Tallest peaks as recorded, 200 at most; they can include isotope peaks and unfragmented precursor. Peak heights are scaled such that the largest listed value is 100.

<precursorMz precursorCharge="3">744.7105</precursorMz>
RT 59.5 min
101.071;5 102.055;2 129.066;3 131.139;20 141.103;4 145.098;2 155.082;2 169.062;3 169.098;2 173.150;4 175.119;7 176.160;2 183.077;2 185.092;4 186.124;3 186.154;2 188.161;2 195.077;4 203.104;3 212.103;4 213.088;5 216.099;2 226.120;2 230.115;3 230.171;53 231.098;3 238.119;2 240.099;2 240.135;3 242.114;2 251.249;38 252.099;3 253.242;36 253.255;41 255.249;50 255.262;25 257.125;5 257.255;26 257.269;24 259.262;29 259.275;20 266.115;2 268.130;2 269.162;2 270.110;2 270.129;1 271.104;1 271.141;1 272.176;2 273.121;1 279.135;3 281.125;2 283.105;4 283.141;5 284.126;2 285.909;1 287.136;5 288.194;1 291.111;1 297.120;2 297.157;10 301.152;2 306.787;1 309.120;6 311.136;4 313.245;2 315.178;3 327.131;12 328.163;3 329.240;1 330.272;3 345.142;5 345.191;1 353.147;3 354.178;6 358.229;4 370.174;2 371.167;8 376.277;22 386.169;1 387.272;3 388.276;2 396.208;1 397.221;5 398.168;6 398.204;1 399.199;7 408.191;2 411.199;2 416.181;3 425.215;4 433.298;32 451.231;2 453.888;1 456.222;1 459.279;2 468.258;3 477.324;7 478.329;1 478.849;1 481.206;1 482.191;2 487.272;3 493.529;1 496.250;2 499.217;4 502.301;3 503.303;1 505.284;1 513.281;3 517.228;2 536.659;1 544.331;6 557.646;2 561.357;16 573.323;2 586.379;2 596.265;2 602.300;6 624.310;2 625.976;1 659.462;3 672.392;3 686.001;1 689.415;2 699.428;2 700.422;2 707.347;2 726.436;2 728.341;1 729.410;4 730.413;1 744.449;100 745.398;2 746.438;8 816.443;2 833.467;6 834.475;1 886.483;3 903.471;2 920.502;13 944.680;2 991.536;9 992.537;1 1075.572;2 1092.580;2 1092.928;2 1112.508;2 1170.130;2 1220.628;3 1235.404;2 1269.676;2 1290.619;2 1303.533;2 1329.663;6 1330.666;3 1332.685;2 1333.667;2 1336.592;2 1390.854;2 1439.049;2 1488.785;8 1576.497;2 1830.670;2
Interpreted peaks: imm. Q at 101.07; a(1) at 102.06; reporter at 131.14; a(2) at 203.10; b(2)-H2O at 213.09; tag ion at 230.17; b(2) at 231.10; AQG internal at 257.13; AAQ internal at 271.14; SGQ internal at 273.12; AQT-H2O internal at 283.14; TNA internal at 287.14; PAQ internal at 297.16; AQT internal at 301.15; b(3)-H2O at 327.13; AQGA internal at 328.16; b(3) at 345.14; PAQG internal at 354.18; GQQG internal at 371.17; y(1) at 376.28; b(4)-H2O at 398.17; TPAQ internal at 398.20; b(4) at 416.18; PAQGA internal at 425.22; y(2) at 433.30; y(8)-H2O²⁺ at 487.27; PAQGAA internal at 496.25; b(5)-H2O at 499.22; b(5) at 517.23; y(3)-NH3 at 544.33; y(3) at 561.36; b(6)-H2O at 596.27; y(4)-NH3 at 672.39; y(4) at 689.42; y(5)-NH3 at 729.41; y(5)-NH3 isotope at 730.41; y(5) at 746.44; y(6)-NH3 at 816.44; y(6) at 833.47; y(6) isotope at 834.48; y(7)-NH3 at 903.47; y(7) at 920.50; y(8) at 991.54; y(8) isotope at 992.54; y(9) at 1092.58
Match: ETNATPAQGAAQTASSGQQGK[+229.1629] 0.99
Modifications: a TMT 6/10/11-plex tag on K21 | Formula: C87[13C]4H151N28[15N]O36 | Monoisotopic mass: 2231.0981 Da | Precursor error: +5.2 ppm | Cleavages seen: 13 of 20 | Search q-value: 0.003 | Protein match: Uncharacterized protein (MGAL_10B064973, A0A8B6EXX4) | Protein's organism: Mytilus galloprovincialis

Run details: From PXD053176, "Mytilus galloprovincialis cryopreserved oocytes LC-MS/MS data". The biological source of the sample is Mytilus galloprovincialis. The proteins had been digested by trypsin. Source instrument: LTQ Orbitrap Elite.